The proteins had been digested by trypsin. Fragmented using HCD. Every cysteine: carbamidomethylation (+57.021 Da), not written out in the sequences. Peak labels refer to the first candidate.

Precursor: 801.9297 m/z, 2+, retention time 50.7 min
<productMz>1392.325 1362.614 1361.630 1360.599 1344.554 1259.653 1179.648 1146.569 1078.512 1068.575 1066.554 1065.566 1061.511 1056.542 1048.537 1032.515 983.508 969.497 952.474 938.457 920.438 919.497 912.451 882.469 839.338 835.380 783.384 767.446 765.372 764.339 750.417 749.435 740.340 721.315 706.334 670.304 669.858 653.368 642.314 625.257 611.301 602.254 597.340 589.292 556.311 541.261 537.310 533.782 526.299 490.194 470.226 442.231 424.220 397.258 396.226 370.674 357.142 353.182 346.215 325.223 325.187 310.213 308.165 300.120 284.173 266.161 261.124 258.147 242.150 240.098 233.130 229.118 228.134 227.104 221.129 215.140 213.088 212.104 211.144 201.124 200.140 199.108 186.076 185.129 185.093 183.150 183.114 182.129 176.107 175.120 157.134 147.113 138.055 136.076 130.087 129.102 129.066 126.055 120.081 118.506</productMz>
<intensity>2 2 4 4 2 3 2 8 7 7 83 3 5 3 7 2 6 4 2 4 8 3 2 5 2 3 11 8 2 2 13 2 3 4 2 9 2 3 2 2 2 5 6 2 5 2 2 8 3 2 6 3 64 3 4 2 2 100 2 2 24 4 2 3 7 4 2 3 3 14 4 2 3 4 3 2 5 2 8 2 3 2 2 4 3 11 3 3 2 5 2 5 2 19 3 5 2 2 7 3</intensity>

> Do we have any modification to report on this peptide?
Yes. Present: cyclisation to pyroglutamate on the N-terminus.

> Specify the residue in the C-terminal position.
Lysine, symbol K.

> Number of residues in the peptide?
It has 15 residues.

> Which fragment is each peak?
353.182 = b3; 1066.554 = y10; 424.220 = b4; 325.187 = a3; 240.098 = b2; 750.417 = y7-17; 183.150 = internal IP-28; 533.782 = y10(2+); 767.446 = y7; 211.144 = internal IP; 284.173 = y2; 1048.537 = y10-18; 597.340 = y5; 470.226 = internal PSDGI; 882.469 = y8; 129.102 = y1-18; 147.113 = y1; 969.497 = y9; 396.226 = a4; 266.161 = y2-18; 185.129 = internal IA; 242.150 = internal QI; 185.093 = internal PS; 130.087 = y1-17; 397.258 = y3; 300.120 = internal PSD; 526.299 = y4; 749.435 = y7-18; 357.142 = internal PSDG; 1179.648 = y11; 212.104 = a2; 157.134 = internal IA-28; 952.474 = y9-17; 541.261 = internal PSDGIA; 537.310 = b5

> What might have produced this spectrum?
(pyro)-QQIAIPSDGIAEIHK
Posterior probability: 99%
Other contenders: nothing close

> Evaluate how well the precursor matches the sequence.
Referenced to the computed m/z of 801.9279, the error is +2.2 ppm.

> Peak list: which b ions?
b2, b3, b4 and b5.

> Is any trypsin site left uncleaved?
None were missed.